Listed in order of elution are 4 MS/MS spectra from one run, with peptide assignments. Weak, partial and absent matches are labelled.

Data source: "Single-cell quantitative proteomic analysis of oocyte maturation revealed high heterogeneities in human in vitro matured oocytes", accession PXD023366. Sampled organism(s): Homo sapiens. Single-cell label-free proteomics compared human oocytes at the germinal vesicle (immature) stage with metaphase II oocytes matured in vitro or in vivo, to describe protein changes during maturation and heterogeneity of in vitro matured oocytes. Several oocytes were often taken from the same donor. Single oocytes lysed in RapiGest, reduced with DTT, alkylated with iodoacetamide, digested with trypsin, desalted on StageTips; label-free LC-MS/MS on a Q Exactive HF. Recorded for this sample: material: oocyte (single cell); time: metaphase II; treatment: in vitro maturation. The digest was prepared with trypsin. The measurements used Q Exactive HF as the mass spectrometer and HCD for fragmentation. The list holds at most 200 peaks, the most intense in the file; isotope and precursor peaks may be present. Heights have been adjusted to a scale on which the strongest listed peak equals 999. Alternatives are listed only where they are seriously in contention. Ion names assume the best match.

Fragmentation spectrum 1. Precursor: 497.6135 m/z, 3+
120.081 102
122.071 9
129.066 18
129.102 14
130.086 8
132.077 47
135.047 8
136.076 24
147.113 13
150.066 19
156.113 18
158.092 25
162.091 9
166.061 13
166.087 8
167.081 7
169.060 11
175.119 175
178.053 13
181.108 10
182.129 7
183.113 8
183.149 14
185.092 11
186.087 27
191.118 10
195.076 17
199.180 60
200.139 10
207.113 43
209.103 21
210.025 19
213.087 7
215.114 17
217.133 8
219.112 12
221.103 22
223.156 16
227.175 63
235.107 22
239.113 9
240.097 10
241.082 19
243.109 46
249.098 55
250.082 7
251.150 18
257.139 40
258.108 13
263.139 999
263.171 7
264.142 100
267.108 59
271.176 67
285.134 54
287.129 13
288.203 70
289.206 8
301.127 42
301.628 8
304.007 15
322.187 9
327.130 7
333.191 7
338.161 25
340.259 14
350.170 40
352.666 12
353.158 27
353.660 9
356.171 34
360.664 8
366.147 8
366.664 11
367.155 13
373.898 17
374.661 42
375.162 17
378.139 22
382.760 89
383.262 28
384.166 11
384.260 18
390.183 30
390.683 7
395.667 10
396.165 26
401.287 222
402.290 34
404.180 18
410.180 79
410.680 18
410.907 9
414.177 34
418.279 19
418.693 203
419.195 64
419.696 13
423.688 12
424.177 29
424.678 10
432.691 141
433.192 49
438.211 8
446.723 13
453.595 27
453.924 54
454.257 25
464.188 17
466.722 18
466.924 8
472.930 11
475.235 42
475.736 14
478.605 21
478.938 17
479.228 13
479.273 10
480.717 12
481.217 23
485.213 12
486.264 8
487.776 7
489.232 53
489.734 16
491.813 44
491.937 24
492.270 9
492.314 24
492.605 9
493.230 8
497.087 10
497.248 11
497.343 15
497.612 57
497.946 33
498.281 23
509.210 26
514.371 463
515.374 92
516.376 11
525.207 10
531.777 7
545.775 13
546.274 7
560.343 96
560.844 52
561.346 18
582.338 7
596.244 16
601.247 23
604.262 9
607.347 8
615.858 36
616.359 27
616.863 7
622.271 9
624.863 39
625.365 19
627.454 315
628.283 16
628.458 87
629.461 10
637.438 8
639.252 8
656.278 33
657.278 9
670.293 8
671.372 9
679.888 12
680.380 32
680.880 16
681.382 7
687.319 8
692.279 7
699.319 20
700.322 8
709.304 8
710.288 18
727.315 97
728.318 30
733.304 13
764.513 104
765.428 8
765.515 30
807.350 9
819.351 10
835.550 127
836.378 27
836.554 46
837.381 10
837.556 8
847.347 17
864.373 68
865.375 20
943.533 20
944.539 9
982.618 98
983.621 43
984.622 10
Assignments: nothing assigned
Possible peptides: no peptide assigned

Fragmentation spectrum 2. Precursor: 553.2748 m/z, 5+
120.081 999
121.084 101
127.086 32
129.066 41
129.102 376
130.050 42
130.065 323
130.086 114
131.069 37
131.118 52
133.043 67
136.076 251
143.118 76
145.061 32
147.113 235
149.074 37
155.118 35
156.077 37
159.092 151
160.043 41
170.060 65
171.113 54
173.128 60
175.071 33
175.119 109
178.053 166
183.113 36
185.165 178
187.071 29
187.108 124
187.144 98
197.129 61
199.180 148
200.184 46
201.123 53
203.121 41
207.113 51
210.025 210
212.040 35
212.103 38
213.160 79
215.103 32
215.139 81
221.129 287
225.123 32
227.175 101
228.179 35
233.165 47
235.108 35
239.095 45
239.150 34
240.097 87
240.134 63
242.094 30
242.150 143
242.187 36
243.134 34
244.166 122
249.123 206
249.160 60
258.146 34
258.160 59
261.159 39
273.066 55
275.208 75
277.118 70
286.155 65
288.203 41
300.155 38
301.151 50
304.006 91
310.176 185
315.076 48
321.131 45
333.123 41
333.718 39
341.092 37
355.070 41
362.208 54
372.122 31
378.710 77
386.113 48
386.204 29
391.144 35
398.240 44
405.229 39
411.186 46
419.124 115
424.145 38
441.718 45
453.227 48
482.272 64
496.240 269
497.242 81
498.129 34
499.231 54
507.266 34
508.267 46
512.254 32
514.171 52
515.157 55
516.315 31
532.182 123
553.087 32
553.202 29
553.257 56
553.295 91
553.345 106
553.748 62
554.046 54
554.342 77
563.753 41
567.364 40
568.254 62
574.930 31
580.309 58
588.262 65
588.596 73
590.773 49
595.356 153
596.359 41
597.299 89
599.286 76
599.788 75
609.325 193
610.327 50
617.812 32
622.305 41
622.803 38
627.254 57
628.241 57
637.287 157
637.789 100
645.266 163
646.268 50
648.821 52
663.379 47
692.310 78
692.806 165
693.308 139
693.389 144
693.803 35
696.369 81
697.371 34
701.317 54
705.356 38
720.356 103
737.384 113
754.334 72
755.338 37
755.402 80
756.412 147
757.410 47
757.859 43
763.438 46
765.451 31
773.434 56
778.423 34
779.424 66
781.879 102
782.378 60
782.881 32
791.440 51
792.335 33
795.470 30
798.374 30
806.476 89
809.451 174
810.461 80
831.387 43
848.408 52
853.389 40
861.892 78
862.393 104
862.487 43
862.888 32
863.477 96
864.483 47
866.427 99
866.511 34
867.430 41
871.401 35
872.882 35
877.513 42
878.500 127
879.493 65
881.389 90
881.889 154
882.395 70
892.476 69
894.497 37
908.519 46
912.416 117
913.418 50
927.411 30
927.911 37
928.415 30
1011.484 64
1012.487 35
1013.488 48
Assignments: nothing assigned
Possible peptides: unassigned
Seems to contain ions of: GTAAILEYLR/2 at m/z 553.82, with 175.12 = y1, 288.20 = y2, 301.15 = b4, 580.31 = y4, 693.39 = y5, 806.48 = y6, 877.51 = y7

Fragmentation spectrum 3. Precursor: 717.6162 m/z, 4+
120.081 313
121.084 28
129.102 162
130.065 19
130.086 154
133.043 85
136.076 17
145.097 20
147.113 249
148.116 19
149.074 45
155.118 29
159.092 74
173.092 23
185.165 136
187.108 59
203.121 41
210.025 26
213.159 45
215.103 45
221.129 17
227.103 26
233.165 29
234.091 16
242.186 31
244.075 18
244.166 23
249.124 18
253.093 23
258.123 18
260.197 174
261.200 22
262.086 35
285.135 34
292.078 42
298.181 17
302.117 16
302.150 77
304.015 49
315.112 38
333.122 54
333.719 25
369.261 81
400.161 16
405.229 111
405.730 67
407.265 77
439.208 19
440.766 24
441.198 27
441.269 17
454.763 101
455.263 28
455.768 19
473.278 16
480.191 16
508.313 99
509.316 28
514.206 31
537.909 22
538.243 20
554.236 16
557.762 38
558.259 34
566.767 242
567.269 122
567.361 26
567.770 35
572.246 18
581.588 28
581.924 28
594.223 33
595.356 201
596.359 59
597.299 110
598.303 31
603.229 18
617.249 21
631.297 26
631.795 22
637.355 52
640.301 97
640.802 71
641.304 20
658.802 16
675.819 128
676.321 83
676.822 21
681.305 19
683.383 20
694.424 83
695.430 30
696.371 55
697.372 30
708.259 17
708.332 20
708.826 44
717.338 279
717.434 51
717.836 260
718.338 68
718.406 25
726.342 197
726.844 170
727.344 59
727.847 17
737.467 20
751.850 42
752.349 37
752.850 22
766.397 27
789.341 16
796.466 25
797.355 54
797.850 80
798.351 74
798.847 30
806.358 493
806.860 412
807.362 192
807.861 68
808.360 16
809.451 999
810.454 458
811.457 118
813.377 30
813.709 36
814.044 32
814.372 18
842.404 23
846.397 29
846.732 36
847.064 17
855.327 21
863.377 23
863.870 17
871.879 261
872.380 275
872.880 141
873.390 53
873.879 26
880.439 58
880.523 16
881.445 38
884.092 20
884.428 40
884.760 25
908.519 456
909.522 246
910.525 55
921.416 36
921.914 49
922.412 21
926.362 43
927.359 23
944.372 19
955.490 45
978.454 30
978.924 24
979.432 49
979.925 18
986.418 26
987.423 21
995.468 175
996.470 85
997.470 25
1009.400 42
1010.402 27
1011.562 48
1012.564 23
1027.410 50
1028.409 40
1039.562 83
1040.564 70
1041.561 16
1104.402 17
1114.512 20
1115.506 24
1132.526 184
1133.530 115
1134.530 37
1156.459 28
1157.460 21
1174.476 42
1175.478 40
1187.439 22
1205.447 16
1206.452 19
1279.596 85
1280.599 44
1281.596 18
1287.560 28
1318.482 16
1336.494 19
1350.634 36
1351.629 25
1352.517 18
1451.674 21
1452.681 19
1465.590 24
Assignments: nothing assigned
Possible peptides: none found

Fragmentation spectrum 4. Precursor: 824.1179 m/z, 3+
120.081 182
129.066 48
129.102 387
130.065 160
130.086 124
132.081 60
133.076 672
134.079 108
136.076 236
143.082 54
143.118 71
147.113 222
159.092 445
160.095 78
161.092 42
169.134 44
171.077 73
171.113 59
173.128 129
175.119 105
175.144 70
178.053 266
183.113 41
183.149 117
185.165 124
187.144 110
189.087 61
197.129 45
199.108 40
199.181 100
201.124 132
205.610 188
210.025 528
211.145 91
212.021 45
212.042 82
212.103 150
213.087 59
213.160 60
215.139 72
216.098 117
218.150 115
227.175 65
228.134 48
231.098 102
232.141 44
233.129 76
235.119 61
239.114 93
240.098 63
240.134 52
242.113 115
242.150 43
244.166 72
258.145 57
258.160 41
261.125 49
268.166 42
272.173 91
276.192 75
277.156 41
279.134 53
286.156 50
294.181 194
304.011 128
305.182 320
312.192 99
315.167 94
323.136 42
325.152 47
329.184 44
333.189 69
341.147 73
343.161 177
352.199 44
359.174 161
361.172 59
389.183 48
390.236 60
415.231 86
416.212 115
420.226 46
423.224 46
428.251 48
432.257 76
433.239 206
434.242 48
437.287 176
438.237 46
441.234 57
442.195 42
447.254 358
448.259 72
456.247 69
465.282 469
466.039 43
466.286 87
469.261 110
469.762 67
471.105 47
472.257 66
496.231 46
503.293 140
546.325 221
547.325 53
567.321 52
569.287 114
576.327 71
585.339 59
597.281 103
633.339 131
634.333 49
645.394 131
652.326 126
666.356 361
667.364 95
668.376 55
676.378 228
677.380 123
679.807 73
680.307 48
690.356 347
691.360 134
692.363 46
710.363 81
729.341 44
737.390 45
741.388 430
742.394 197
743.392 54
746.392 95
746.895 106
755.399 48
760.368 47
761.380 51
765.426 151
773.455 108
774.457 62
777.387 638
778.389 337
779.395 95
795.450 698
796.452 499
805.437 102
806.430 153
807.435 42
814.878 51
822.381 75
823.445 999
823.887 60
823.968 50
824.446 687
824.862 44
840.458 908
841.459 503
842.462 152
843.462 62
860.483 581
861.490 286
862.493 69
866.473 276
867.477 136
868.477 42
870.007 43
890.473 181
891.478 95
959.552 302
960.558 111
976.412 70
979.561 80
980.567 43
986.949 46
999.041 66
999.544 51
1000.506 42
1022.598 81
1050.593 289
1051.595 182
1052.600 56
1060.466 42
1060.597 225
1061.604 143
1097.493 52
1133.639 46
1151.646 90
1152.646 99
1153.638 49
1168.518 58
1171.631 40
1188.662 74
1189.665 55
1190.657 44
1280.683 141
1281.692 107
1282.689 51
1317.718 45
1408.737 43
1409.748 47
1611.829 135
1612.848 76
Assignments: 136.08 = imm(Y), 161.09 = a2, 171.08 = b2-H2O, 175.12 = y1, 189.09 = b2, 232.14 = y2, 242.11 = b3-H2O, 333.19 = y3, 343.16 = b4-H2O, 361.17 = b4, 415.23 = y4-NH3, 432.26 = y4, 456.25 = b5-H2O, 503.29 = y5, 666.36 = y6, 667.36 = y6 iso1, 737.39 = b15-H2O++, 746.39 = b15++, 746.90 = b15++ iso1, 765.43 = y7, 806.43 = y15++, 866.47 = y8, 867.48 = y8 iso1, 868.48 = y8 iso2, 979.56 = y9, 980.57 = y9 iso1, 999.04 = y19++, 999.54 = y19++ iso1, 1611.83 = y15
Possible peptides:
* STATISGLKPGVDYTITVYAVTGR, probability 0.90